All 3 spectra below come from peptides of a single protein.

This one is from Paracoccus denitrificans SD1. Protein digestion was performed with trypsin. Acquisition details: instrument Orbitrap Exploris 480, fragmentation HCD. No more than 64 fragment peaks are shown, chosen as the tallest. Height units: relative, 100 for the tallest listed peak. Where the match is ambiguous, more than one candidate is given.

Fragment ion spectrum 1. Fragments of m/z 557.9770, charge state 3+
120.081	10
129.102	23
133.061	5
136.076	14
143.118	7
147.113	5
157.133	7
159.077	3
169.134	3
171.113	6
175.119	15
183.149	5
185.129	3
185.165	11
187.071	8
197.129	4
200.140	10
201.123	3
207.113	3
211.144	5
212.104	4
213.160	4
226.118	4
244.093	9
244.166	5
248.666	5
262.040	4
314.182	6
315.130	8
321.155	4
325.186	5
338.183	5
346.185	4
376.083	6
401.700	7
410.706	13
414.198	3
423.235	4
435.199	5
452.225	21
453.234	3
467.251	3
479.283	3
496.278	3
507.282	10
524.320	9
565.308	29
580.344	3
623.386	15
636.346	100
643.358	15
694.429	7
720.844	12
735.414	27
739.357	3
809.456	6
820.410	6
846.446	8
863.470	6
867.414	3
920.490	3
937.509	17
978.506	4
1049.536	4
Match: AKNPLVADQVAINYR, probability 99%
Ion assignments:
| m/z | ion |
|---|---|
| 175.119 | y1 |
| 338.183 | y2 |
| 452.225 | y3 |
| 565.308 | y4 |
| 636.346 | y5 |
| 735.414 | y6 |
| 863.470 | y7 |
| 978.506 | y8 |
| 1049.536 | y9 |
| 200.140 | b2 |
| 314.182 | b3 |
| 524.320 | b5 |
| 623.386 | b6 |
| 694.429 | b7 |
| 809.456 | b8 |
| 937.509 | b9 |
| 321.155 | y2-17 |
| 435.199 | y3-17 |
| 846.446 | y7-17 |
| 920.490 | b9-17 |
| 143.118 | VA-28 internal |
| 157.133 | AI-28 internal |
| 159.077 | AD-28 internal |
| 171.113 | VA internal |
| 183.149 | PL-28 internal |
| 185.129 | AI internal |
| 185.165 | LV-28 internal |
| 187.071 | AD internal |
| 211.144 | PL internal |
| 212.104 | NP internal |
| 213.160 | LV internal |
| 244.093 | DQ internal |
| 315.130 | ADQ internal |
| 325.186 | NPL internal |
| 414.198 | VADQ internal |
| 496.278 | PLVAD internal |
| 136.076 | imm. Y |

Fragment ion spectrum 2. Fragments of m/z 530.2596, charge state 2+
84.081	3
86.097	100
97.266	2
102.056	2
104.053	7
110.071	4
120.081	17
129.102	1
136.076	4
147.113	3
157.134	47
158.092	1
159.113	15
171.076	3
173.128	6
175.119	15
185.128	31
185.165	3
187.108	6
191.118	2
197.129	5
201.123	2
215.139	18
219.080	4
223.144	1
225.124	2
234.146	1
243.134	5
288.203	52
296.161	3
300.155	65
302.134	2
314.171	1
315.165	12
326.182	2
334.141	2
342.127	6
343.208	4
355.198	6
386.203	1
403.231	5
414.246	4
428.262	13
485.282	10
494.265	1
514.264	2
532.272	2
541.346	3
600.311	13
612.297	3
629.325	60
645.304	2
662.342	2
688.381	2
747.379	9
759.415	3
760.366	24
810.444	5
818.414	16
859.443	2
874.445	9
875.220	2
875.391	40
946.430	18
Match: LADMPEDIR, probability 99%
Ion assignments:
| m/z | ion |
|---|---|
| 175.119 | y1 |
| 288.203 | y2 |
| 403.231 | y3 |
| 532.272 | y4 |
| 629.325 | y5 |
| 315.165 | y5^2 |
| 760.366 | y6 |
| 875.391 | y7 |
| 946.430 | y8 |
| 185.128 | b2 |
| 300.155 | b3 |
| 158.092 | y1-17 |
| 386.203 | y3-17 |
| 514.264 | y4-18 |
| 612.297 | y5-17 |
| 157.134 | a2 |
| 342.127 | PED internal |
| 86.097 | imm. L/I |
| 102.056 | imm. E |
| 104.053 | imm. M |
Probably co-isolated: SVDAM(ox)IPVGR (2+), giving b2 187.108, b3 302.134, y4 428.262, y5 541.346, y6 688.381, y7 759.415, y8 874.445

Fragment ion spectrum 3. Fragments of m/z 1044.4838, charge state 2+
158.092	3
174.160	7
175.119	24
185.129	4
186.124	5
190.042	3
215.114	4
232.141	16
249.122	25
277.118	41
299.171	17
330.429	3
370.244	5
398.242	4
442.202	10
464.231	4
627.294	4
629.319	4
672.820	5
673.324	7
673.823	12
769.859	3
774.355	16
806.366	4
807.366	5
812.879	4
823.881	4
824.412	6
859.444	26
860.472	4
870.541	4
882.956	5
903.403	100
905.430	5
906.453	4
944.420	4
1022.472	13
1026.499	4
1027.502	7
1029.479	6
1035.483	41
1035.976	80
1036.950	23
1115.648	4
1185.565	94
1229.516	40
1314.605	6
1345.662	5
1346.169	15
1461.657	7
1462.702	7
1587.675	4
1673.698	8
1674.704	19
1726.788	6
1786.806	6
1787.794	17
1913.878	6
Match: LANVSSMRPNDEFYTMGR, probability 99%
Ion assignments:
| m/z | ion |
|---|---|
| 175.119 | y1 |
| 232.141 | y2 |
| 464.231 | y4 |
| 627.294 | y5 |
| 774.355 | y6 |
| 903.403 | y7 |
| 1229.516 | y10 |
| 185.129 | b2 |
| 299.171 | b3 |
| 398.242 | b4 |
| 859.444 | b8 |
| 1185.565 | b11 |
| 1314.605 | b12 |
| 1461.657 | b13 |
| 812.879 | b14^2 |
| 1913.878 | b17 |
| 158.092 | y1-17 |
| 215.114 | y2-17 |
| 1673.698 | y14-17 |
| 370.244 | a4 |
| 1035.483 | precursor-18^2 |
| 1035.976 | precursor-17^2 |
| 249.122 | EF-28 internal |
| 277.118 | EF internal |

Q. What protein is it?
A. Uncharacterized peroxidase-related enzyme (Pden_4592, A1BAW1).

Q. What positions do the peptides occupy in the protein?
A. LADMPEDIR (17-25), AKNPLVADQVAINYR (102-116), LANVSSMRPNDEFYTMGR (175-192).

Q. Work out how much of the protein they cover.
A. Of the 192 residues in the protein, the peptides cover 42, or 22%.